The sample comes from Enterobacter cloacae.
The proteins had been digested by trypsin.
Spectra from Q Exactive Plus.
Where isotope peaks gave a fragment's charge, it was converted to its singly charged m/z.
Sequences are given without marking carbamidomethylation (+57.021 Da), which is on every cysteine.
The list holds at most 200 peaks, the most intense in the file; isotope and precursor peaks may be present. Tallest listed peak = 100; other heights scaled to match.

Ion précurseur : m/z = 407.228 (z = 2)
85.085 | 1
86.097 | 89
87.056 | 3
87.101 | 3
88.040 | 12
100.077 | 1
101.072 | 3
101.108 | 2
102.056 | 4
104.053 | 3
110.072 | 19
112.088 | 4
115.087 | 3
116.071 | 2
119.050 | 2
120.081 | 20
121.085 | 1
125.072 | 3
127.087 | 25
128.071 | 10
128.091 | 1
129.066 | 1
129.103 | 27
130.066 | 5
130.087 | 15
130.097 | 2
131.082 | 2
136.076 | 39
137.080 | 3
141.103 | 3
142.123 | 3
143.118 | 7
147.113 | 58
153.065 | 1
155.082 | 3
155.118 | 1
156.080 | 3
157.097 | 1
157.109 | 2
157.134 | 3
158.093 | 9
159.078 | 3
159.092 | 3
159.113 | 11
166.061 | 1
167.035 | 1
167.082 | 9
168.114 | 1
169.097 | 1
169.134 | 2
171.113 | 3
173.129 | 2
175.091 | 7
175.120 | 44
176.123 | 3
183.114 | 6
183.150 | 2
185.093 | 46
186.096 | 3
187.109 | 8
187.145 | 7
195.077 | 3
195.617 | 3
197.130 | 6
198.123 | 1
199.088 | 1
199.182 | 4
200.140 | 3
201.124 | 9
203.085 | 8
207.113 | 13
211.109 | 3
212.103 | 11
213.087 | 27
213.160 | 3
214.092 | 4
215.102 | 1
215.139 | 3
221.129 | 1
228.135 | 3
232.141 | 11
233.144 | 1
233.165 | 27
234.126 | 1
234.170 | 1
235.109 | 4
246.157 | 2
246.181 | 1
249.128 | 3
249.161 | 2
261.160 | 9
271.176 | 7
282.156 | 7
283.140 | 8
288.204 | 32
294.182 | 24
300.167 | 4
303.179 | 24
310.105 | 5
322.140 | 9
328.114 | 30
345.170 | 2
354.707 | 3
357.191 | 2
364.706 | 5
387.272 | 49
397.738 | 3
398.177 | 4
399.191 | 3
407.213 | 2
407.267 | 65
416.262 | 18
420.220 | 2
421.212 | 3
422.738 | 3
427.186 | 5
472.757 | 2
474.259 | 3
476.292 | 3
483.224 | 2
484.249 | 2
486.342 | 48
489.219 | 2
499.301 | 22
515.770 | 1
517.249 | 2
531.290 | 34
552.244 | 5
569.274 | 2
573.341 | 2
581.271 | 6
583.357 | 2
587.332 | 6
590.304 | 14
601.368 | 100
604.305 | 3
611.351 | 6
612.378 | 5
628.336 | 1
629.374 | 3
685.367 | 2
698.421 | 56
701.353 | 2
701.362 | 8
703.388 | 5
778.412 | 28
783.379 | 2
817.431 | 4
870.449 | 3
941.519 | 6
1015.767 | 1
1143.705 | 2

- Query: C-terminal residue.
  Arginine, written R.

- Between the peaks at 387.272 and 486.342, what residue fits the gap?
  The difference is 99.070, which corresponds to valine (V), residue mass 99.068.

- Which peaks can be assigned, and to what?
  y1+ = 175.120, y2+ = 288.204, y3+ = 387.272, y4+ = 486.342, y5+ = 601.368, y6+ = 698.421, b2+ = 213.087, b3+ = 328.114, b4+ = 427.186, y1-H2O+ = 157.109, y1-NH3+ = 158.093, y2-NH3+ = 271.176, y5-H2O+ = 583.357, b2-H2O+ = 195.077, b3-H2O+ = 310.105, a1+ = 88.040, a2+ = 185.093, a4+ = 399.191, internal DV-CO = 187.109, internal VL = 213.160, internal DV = 215.102, imm(L/I) = 86.097, imm(R-NH3) = 112.088, imm(L/I) iso1 = 87.101, y1+ iso1 = 176.123, a2+ iso1 = 186.096, b2+ iso1 = 214.092

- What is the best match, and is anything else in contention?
  DPDVVLR
ID confidence: confident, 99%
Competing matches: -

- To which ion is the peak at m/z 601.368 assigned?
  The ion y5+ gives the peak at m/z 601.368; it corresponds to the last 5 residues (DVVLR), charge 1+.

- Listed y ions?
  y1, y2, y3, y4, y5 and y6.